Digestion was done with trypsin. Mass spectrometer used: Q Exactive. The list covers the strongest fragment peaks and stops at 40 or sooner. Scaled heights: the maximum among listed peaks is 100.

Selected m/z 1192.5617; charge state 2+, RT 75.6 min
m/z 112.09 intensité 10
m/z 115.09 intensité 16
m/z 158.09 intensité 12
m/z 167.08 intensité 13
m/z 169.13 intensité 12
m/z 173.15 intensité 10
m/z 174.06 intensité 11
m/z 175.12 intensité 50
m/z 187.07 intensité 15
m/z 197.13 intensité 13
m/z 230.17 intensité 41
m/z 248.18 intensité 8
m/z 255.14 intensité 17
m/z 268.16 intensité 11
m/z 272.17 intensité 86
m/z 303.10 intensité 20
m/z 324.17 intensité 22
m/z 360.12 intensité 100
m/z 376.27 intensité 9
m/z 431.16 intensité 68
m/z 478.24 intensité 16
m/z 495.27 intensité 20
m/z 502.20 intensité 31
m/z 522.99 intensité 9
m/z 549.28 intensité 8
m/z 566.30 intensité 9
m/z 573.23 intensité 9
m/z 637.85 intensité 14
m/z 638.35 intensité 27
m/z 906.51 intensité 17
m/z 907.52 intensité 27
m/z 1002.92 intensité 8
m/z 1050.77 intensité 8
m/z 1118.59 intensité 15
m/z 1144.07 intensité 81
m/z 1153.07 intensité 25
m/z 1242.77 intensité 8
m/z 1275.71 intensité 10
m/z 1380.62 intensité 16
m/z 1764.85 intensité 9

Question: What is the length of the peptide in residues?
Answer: 24 amino acid residues.

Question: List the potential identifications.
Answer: (ac)-MEGAAAPVAGDRPDLGLGAPGS(ph)PR
Posterior probability: 0.99

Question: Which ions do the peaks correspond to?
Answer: 112.09 (imm. R-17), 158.09 (y1-17), 169.13 (PV-28 internal), 174.06 (b1), 175.12 (y1), 187.07 (EG internal), 197.13 (PV internal), 255.14 (y2-17), 268.16 (APV internal), 272.17 (y2), 303.10 (b2), 360.12 (b3), 431.16 (b4), 495.27 (y5-98), 502.20 (b5), 566.30 (y6-98), 573.23 (b6), 637.85 (y13-98(2+)), 906.51 (y10-98), 1118.59 (y12-98), 1380.62 (b14)

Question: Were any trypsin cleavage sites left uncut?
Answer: Zero missed sites.

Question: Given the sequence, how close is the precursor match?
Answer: Calculated m/z 1192.5569 implies an error of +4.1 ppm.

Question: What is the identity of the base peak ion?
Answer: Ion: b3. m/z: 360.12. Corresponds to the first 3 residues (MEG), charge 1+.

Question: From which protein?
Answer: NUAK family SNF1-like kinase 1 (NUAK1, O60285), residues 1 to 24.